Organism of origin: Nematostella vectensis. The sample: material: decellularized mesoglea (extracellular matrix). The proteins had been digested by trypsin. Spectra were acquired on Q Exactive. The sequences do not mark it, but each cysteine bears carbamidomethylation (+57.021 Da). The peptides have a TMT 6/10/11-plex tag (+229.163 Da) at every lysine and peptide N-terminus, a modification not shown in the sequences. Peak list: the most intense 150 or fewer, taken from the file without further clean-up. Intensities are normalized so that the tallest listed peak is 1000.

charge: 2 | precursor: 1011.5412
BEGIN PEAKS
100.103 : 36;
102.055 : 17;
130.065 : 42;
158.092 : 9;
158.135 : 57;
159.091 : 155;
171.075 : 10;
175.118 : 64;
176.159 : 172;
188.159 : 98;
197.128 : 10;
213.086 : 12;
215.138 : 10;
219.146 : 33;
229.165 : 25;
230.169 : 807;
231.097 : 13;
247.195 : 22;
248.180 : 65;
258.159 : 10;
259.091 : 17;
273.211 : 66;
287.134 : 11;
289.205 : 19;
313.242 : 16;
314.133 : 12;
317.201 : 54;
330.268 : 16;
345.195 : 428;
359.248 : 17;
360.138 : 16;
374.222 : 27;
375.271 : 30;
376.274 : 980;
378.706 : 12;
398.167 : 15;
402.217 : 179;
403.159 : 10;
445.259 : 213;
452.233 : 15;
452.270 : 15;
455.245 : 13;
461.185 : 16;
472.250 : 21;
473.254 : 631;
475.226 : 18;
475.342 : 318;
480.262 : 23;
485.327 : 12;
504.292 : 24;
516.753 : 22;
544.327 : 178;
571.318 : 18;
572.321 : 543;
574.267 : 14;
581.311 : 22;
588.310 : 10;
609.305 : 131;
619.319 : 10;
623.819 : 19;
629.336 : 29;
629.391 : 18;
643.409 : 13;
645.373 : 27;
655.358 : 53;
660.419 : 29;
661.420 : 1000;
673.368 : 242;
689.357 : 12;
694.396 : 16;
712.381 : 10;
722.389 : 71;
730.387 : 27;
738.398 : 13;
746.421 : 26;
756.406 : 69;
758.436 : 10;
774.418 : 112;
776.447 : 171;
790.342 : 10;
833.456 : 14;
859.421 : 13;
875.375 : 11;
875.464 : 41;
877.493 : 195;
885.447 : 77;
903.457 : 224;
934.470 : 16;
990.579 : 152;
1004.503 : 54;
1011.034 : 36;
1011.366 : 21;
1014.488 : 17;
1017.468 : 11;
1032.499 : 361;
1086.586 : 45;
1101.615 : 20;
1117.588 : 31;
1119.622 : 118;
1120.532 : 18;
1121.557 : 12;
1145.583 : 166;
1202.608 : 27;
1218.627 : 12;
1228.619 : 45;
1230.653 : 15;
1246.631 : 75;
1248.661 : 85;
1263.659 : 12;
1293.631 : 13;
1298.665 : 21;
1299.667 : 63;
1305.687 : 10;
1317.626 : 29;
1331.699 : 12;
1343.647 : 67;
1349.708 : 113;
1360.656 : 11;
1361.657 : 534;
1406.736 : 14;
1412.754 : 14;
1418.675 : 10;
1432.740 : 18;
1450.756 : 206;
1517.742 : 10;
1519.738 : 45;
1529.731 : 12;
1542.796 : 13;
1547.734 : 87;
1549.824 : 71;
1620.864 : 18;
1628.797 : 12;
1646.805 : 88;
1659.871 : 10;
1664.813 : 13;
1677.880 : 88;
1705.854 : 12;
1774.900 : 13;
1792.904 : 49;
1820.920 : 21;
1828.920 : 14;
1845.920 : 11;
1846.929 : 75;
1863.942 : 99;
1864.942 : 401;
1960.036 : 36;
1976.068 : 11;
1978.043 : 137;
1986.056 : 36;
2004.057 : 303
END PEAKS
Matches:
1. DGAVTTEELTDWVK [near certain]
PTMs: only the fixed ones
Monoisotopic mass: 2021.0723 Da
Mass error: -2.2 ppm
Intensity explained: 75%
Bond coverage: 13 of 13
Measured neutral mass: 2021.068 Da
Assigned peaks:
y3+ 661.420
y1+ 376.274
tag ion 230.169
b3+ 473.254
b4+ 572.321
b11+ 1361.657
b1+ 345.195
b8+ 1032.499
y2+ 475.342
b5+ 673.368
b7+ 903.457
a3+ 445.259
y10+ 1450.756
y5+ 877.493
b2+ 402.217
a4+ 544.327
y4+ 776.447
b9+ 1145.583
immonium W 159.091
y6+ 990.579
y7+ 1119.622
y9+ 1349.708
b6+ 774.418
b13+ 1646.805
y13+ 1677.880
b12+ 1547.734
y8+ 1248.661
b7-H2O+ 885.447
b10+ 1246.631
y11+ 1549.824
b6-H2O+ 756.406
b11-H2O+ 1343.647
a8+ 1004.503
a1+ 317.201
b5-H2O+ 655.358
b10-H2O+ 1228.619
a12+ 1519.738
a7+ 875.464
a9+ 1117.588
a2+ 374.222
a5+ 645.373
a6+ 746.421
y7-H2O+ 1101.615
y10-H2O+ 1432.740
y12+ 1620.864
y1-NH3+ 359.248
b8-H2O+ 1014.488
immonium E 102.055
int(EE) 259.091
int(TEE) 360.138
int(TTEE) 461.185
y8-H2O+ 1230.653
y3-H2O+ 643.409
b3-H2O+ 455.245
int(TE) 231.097
int(TE-H2O) 213.086
y9-H2O+ 1331.699
b12-H2O+ 1529.731
b13-H2O+ 1628.797
int(LT) 215.138
int(TDW) 403.159
y4-H2O+ 758.436
y13-H2O+ 1659.871
int(LT-H2O) 197.128